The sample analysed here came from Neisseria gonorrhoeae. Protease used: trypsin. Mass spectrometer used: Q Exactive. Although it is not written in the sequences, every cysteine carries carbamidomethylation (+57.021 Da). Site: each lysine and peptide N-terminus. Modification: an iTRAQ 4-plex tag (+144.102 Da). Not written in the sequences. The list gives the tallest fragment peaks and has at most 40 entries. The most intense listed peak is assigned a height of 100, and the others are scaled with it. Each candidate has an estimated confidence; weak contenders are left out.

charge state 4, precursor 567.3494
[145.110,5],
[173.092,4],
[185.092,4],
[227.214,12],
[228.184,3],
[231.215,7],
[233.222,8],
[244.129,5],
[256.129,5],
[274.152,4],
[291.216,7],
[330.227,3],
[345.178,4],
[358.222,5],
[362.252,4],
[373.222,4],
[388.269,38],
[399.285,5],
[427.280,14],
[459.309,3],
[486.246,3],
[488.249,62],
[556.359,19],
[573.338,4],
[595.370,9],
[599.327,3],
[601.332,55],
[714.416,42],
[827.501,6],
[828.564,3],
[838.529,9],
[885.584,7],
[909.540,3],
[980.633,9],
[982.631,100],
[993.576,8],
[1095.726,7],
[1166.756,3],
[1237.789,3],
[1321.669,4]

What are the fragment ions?
y1 +K at 291.216; y2 +P at 388.269; y3 +A at 459.309; y4 +P at 556.359; y5 +K at 828.564; y6 +G at 885.584; y7 +P at 982.631; y8 +I at 1095.726; y9 +A at 1166.756; y10 +A at 1237.789; b1 +E at 274.152; b2 +V at 373.222; b3 +D at 488.249; b4 +I at 601.332; b5 +I at 714.416; b6 +I at 827.501; a4 at 573.338; int TA at 173.092; int TAA at 244.129; int GK at 330.227; int TTAA at 345.178; int PGK at 427.280; int PGKPA at 595.370; cleaved tag at 145.110

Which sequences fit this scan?
#1 EVDIIITTAAIPGKPAPK (prob. 99%)

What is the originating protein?
NAD(P) transhydrogenase subunit alpha (pntA, A0AB74ECT2), residues 249 to 266 (not unique: other genes encoding it, 2).

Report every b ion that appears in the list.
b1, b2, b3, b4, b5 and b6.

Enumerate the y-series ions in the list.
y1, y2, y3, y4, y5, y6, y7, y8, y9 and y10.

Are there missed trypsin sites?
The peptide contains none.